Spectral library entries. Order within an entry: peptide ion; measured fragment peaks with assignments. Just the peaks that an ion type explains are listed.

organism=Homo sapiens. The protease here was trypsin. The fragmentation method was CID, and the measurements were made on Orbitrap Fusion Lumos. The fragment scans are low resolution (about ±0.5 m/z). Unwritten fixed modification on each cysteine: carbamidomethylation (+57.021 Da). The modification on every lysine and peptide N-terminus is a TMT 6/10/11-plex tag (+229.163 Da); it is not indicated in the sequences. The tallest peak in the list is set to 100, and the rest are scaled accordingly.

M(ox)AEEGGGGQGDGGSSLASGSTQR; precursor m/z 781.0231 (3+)
303.2/5 [y2+];
404.3/18 [y3+];
405.3/5 [y3+ iso1];
448.4/4 [b2+];
491.3/23 [y4+];
492.4/6 [y4+ iso1];
530.4/4 [y5-H2O+];
548.4/64 [y5+];
560.5/14 [b10++];
577.4/13 [b3+];
578.3/4 [b3+ iso1];
635.4/88 [y6+];
636.4/35 [y6+ iso1];
640.6/13 [y14++];
646.6/14 [b12++];
666.1/13 [b13-H2O++];
675.1/38 [b13++];
704.7/12 [y15++];
706.4/91 [y7+ or b4+];
709.6/37 [b14-H2O++];
718.3/12 [b14++];
763.5/53 [b5+];
764.6/6 [b5+ iso1];
818.7/21 [y19++ or b16++];
819.5/21 [y8+];
820.5/23 [b6+];
821.4/6 [b6+ iso1];
854.3/100 [b17++];
877.5/11 [b7+];
878.4/6 [b7+ iso1];
897.8/53 [b18++];
906.5/20 [y9+];
934.5/8 [b8+];
935.5/5 [b8+ iso1];
993.6/8 [y10+];
994.5/6 [y10+ iso1];
1050.7/4 [y11+];
1062.5/26 [b9+];
1063.5/22 [b9+ iso1];
1107.6/8 [y12+];
1234.6/8 [b11+]
P(correct): 99%

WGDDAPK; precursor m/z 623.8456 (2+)
376.3/94 [y1+];
377.3/4 [y1+ iso1];
388.3/11 [a1+];
416.3/40 [b1+];
544.3/96 [y3+];
545.4/10 [y3+ iso1];
588.4/4 [b3+];
615.1/48 [precursor-H2O++];
659.4/5 [y4+];
703.5/100 [b4+];
704.3/5 [b4+ iso1];
756.5/68 [b5-H2O+ or y5-H2O+];
813.4/10 [y6-H2O+];
814.4/25 [y6-NH3+];
815.6/3 [y6-NH3+ iso1];
831.5/19 [y6+];
832.7/4 [y6+ iso1];
871.5/77 [b6+];
872.5/5 [b6+ iso1]
P(correct): 90%

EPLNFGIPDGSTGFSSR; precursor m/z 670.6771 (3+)
349.2/2 [y3+];
415.9/5 [b5++];
444.6/27 [b6++];
501.1/36 [b7++];
506.0/100 [y10++];
654.4/2 [y6+];
655.3/1 [y6+ iso1];
683.5/3 [b4+];
684.4/2 [b4+ iso1];
887.5/22 [b6+];
992.5/3 [y10-H2O+];
993.4/2 [y10-H2O+ iso1];
1000.6/25 [b7+];
1010.5/34 [y10+]
P(correct): 99%

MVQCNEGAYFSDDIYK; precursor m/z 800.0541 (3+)
376.3/33 [y1+];
377.3/6 [y1+ iso1];
460.4/4 [b2+];
539.4/100 [y2+];
540.4/27 [y2+ iso1];
560.5/20 [b8++ or a3+];
588.4/5 [b3+];
640.5/11 [y8++];
642.1/29 [b9++];
715.6/26 [b10++];
759.2/9 [b11++];
767.5/8 [y4+];
862.5/4 [b5+];
873.8/9 [b13++];
882.5/9 [y5+];
883.5/5 [y5+ iso1];
969.6/14 [y6+];
970.6/11 [y6+ iso1];
991.5/6 [b6+];
992.4/3 [b6+ iso1];
1012.4/47 [b15++];
1116.7/4 [y7+];
1119.5/18 [b8+];
1282.6/16 [b9+];
1429.6/4 [b10+]
P(correct): 99%